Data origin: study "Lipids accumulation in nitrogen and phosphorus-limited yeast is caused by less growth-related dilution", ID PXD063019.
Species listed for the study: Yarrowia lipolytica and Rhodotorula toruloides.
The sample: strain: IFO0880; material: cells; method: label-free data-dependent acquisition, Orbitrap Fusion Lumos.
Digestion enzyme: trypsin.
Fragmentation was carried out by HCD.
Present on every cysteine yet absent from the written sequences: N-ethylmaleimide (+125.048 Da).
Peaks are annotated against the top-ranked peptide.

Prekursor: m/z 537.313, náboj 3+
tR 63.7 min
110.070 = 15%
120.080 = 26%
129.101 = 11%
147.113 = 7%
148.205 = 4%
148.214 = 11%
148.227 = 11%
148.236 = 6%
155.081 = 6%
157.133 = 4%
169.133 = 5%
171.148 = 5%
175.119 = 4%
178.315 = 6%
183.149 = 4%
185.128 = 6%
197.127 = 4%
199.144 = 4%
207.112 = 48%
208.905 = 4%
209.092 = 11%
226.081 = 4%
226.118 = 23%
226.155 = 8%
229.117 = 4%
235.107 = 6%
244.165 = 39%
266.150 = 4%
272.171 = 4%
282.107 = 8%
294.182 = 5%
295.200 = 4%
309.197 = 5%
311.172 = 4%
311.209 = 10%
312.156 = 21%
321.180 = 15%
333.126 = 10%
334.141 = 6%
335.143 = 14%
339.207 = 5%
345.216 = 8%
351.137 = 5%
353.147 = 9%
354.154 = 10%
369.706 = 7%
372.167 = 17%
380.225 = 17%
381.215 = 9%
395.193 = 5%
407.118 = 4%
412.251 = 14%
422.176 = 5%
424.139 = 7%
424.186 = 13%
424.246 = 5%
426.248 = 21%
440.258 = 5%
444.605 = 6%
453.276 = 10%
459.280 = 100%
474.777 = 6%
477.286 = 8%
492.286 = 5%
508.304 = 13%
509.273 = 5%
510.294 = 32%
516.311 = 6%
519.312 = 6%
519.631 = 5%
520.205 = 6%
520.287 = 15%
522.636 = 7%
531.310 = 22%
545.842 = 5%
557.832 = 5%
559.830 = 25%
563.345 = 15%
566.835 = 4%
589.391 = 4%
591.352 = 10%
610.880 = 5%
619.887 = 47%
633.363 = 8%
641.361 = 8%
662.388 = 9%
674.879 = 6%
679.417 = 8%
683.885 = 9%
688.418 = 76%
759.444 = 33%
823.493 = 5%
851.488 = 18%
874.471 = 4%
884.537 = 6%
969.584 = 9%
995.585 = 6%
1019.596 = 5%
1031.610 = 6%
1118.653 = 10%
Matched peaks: 147.113 = y1; 244.165 = y2; 345.216 = y3; 492.286 = y4; 591.352 = y5; 662.388 = y6; 759.444 = y7; 380.225 = y7²⁺; 969.584 = y9; 563.345 = y10²⁺; 619.887 = y11²⁺; 688.418 = y12²⁺; 459.280 = y12³⁺; 508.304 = y13³⁺; 235.107 = b2; 372.167 = b3; 641.361 = b5; 321.180 = b5²⁺; 369.706 = b6²⁺; 851.488 = b7; 426.248 = b7²⁺; 474.777 = b8²⁺; 1019.596 = b9; 510.294 = b9²⁺; 1118.653 = b10; 559.830 = b10²⁺; 633.363 = b11²⁺; 683.885 = b12²⁺; 129.101 = y1-H2O; 226.155 = y2-H2O; 610.880 = y11-H2O²⁺; 679.417 = y12-H2O²⁺; 354.154 = b3-H2O; 674.879 = b12-H2O²⁺; 207.112 = a2; 823.493 = a7; 531.310 = precursor-H2O³⁺; 110.070 = immonium H; 120.080 = immonium F
Best candidate: SFHLRPLPAVFTPK
How sure: very high, 99%
Alternatives: n/a
Elemental formula: C78H120N20O17
Monoisotopic mass: 1608.9140 Da
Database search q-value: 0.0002
Neutral mass: 1608.917 Da